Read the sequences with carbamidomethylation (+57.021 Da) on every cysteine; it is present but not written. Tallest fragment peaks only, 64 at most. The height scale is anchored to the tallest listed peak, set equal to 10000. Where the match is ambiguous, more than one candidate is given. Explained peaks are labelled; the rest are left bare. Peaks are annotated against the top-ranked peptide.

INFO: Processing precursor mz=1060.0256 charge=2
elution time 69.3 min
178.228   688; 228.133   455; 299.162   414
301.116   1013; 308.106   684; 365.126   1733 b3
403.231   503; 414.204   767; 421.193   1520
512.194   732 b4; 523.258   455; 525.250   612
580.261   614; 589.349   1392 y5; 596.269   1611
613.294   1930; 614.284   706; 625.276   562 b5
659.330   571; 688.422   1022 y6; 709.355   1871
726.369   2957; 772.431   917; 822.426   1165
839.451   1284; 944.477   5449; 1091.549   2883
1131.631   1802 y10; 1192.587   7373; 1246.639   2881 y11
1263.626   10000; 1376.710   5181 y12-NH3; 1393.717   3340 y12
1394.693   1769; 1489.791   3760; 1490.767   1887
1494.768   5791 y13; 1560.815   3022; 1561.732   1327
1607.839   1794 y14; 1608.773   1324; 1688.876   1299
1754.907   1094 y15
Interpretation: GFCFITFDSEQVVTDLLK (probable)
Modifications: only the fixed ones; Formula: C97H147N21O30S; Theoretical neutral mass: 2118.0343 Da; Explained intensity: 31%; Protein: RNA-binding protein squid (sqd, Q08473); Neutral mass: 2118.037 Da; Order not fixed by the main ion series: G1-C3, S9-V12, T14-K18

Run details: The sample was sourced from Drosophila melanogaster. Recorded for this sample: strain: S2 cells; material: nuclear extract; extract: immunoprecipitation eluate. Digested with trypsin. The peptides were measured on Orbitrap Fusion Lumos.